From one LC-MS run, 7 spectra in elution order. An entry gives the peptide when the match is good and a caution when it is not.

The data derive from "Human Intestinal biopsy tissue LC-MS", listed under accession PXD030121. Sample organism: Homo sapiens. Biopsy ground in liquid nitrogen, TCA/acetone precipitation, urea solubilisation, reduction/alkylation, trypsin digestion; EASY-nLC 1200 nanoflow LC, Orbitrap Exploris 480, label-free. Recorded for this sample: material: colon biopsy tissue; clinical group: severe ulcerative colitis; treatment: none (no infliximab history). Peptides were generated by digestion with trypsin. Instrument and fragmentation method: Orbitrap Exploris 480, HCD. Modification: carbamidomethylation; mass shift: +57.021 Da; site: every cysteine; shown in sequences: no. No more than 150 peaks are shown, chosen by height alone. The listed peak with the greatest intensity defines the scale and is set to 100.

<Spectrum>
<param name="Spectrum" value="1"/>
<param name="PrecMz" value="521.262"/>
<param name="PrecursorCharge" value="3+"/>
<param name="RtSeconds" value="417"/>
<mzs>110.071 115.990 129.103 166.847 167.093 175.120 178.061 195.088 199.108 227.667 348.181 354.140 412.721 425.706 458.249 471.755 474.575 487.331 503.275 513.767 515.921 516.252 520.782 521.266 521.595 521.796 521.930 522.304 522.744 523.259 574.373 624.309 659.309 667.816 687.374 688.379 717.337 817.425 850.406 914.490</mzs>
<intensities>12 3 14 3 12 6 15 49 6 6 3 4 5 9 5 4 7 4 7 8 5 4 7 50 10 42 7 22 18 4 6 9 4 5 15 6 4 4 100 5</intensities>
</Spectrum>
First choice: KVEEEEDESALKR 90%
Backbone bonds with an ion: 5 of 12 | From protein: DNA replication licensing factor MCM6 (MCM6, Q14566) | Position in protein: 733-745 | Neutral mass: 1560.764 Da
Peak assignments: y(1) = 175.120; y(4) = 487.331; y(5) = 574.373; y(11)²⁺ = 667.816; y(12)²⁺ = 717.337; prec³⁺ = 521.266; prec³⁺+i = 521.595; prec³⁺+2i = 521.930

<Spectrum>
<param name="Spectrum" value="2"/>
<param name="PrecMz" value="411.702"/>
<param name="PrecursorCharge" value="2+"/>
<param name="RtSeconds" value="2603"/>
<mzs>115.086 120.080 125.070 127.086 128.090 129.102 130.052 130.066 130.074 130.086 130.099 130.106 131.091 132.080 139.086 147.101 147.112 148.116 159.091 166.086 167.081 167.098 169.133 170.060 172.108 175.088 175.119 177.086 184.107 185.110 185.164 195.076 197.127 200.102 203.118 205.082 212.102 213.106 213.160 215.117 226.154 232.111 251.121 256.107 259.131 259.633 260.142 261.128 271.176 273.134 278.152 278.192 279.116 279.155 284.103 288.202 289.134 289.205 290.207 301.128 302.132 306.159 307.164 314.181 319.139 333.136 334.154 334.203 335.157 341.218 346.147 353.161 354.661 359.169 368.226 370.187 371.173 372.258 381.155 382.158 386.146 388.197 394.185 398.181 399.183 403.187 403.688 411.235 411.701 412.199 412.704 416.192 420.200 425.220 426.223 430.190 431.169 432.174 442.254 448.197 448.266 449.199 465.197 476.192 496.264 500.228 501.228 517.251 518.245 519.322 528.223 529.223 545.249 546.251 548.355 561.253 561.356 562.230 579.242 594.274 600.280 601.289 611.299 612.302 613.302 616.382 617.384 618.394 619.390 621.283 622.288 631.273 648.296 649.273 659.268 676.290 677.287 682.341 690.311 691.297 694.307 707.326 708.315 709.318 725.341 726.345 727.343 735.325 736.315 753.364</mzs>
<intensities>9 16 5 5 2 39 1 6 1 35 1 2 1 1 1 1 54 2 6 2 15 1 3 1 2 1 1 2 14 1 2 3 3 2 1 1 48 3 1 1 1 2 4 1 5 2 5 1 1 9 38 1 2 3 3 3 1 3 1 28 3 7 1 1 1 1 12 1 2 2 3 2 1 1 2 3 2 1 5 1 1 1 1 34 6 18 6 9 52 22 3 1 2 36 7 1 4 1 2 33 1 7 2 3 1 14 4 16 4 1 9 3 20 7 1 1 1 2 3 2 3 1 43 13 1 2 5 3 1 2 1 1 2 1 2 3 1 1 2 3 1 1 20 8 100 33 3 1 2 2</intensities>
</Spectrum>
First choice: unassigned
Neutral mass: 821.389 Da

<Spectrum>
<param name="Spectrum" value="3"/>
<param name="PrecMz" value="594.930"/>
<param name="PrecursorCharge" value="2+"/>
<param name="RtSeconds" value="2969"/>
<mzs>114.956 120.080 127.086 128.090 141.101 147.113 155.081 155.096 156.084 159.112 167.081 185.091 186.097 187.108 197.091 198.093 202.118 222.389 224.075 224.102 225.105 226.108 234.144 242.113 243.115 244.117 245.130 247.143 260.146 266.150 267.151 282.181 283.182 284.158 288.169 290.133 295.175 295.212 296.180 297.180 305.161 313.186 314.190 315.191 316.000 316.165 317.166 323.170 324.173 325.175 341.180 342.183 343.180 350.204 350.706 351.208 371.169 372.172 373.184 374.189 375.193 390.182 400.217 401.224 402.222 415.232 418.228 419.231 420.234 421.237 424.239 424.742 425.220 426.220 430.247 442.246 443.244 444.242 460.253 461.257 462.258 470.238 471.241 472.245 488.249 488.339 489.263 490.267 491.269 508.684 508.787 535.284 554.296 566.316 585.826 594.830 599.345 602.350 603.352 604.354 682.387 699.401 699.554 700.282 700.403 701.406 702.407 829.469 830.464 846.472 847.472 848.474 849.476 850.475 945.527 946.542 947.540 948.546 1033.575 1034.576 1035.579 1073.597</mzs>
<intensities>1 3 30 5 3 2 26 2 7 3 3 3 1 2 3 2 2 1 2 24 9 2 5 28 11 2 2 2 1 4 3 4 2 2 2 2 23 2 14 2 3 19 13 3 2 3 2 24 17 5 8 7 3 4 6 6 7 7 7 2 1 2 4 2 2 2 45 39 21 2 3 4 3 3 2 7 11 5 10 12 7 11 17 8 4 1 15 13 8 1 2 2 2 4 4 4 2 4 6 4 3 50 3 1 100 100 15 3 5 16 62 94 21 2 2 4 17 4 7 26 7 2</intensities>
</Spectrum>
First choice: unknown
Neutral mass: 1187.845 Da
A peptide near this m/z would explain some peaks: GPSVFPLAPSSK (2+), giving y(1) = 147.113; b(2) = 155.081; y(2) = 234.144; b(3) = 242.113; b(4) = 341.180; y(4) = 418.228; b(5) = 488.249; y(5) = 489.263; y(6) = 602.350; y(7) = 699.401; y(8) = 846.472

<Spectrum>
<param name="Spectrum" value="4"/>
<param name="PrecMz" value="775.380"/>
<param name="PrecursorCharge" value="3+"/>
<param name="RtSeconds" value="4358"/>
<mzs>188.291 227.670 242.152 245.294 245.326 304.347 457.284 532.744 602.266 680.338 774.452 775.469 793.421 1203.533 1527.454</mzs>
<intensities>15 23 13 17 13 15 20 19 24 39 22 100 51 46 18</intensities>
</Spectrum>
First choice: GHSEVVAILQSPGDWMCPVNK 60%
Neutral mass: 2323.118 Da
Peak assignments: y(4) = 457.284; y(10) = 1203.533; y(10)²⁺ = 602.266; b(7) = 680.338; b(8) = 793.421; LQ internal = 242.152

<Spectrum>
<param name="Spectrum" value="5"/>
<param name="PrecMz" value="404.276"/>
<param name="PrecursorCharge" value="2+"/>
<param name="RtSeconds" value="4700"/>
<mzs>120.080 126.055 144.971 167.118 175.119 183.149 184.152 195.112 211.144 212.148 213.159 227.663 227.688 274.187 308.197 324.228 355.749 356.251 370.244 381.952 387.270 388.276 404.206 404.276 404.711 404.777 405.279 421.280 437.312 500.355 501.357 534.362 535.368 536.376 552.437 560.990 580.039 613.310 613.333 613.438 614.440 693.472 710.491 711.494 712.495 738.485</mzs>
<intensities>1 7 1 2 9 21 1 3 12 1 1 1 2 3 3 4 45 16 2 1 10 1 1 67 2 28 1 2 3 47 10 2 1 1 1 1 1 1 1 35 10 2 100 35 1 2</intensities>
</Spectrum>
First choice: PLILPVR 35%
Neutral mass: 806.537 Da
Peak assignments: y(1) = 175.119; y(2) = 274.187; y(6) = 710.491; y(6)²⁺ = 355.749; b(2) = 211.144; b(3) = 324.228; b(4) = 437.312; b(5) = 534.362; y(6)-NH3 = 693.472; a(2) = 183.149; prec²⁺ = 404.276; a(2)+i = 184.152; b(2)+i = 212.148; y(6)²⁺+i = 356.251; prec²⁺+i = 404.777; prec²⁺+2i = 405.279; b(5)+i = 535.368; y(6)+i = 711.494; y(6)+2i = 712.495

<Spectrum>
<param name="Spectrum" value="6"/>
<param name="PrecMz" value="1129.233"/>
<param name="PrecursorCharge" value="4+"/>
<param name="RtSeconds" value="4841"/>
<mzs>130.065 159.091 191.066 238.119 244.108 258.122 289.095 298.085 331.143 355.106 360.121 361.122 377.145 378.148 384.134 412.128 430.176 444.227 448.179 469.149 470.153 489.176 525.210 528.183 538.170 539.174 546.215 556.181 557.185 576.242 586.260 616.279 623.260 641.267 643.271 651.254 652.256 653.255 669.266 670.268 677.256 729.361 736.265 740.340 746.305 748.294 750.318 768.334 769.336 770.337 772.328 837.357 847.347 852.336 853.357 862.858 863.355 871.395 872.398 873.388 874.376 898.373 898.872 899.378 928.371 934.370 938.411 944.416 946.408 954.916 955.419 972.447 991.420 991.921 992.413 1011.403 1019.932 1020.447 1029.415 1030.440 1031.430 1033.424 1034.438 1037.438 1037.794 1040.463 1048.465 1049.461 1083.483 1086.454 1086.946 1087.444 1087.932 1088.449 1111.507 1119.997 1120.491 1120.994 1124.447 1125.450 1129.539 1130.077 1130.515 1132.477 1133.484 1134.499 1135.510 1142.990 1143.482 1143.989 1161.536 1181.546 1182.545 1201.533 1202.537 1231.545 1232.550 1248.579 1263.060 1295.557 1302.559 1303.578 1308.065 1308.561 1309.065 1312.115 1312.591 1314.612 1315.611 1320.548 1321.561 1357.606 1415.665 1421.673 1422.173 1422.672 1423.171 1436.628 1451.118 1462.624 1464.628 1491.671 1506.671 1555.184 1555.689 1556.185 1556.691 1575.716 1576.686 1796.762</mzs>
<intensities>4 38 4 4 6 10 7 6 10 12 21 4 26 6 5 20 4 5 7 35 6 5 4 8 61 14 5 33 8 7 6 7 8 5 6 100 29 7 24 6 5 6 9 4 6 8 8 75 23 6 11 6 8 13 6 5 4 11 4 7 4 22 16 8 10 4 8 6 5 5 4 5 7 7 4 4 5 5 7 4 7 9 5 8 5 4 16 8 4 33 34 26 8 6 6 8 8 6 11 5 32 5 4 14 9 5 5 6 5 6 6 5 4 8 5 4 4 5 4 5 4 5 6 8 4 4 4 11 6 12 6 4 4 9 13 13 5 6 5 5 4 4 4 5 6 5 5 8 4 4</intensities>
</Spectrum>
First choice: no confident match
Neutral mass: 4512.903 Da

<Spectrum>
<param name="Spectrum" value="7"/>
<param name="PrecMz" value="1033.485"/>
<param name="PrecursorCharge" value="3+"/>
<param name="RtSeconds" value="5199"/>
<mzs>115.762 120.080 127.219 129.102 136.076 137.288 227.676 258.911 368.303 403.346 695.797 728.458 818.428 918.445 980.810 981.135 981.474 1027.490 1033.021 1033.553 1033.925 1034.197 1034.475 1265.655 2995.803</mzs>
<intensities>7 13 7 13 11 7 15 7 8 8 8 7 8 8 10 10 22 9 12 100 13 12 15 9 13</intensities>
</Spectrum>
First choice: not identified
Neutral mass: 3097.433 Da